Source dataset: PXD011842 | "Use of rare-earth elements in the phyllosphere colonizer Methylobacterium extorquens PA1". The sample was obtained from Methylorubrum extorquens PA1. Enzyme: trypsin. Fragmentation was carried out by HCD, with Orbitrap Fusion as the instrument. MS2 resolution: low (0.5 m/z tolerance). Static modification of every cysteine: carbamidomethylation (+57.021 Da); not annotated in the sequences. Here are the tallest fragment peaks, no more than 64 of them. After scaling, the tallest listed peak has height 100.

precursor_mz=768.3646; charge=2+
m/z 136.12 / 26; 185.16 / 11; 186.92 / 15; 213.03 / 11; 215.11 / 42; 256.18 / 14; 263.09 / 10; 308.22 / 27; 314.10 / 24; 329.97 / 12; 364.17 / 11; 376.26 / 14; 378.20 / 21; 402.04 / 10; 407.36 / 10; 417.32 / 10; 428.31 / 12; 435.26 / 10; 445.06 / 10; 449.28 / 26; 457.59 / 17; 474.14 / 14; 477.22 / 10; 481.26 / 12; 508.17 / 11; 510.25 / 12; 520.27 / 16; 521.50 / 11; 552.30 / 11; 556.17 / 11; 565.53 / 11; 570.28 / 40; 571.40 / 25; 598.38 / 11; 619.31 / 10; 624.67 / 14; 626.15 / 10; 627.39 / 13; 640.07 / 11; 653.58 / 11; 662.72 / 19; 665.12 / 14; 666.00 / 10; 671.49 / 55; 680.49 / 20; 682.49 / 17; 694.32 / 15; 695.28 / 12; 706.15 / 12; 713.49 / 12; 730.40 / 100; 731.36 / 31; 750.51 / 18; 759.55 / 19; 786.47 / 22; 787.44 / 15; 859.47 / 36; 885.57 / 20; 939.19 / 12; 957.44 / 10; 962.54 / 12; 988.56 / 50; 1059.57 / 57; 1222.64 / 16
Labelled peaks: 417.32 [y3 +ELR]; 730.40 [y6 +PSE]; 859.47 [y7 +E]; 988.56 [y8 +E]; 1059.57 [y9 +A]; 1222.64 [y10 +Y]; 215.11 [b2 +VD]; 314.10 [b3 +V]; 477.22 [b4 +Y]; 449.28 [a4]; 520.27 [a5]; 962.54 [a9]; 759.55 [precursor-H2O 2+]; 136.12 [immonium Y]; 731.36 [y6 M+1]
Top hit: VDVYAEEPSEELR
Certainty: firm, 99%
Also possible: n/a
Elemental formula: C66H102N16O26 | Theoretical neutral mass: 1534.7151 Da | Precursor error: -0.3 ppm | Cleavages seen: 7 of 12 | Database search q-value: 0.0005 | Residues the ladder does not order: V1-D2, P8-E10, E11-R13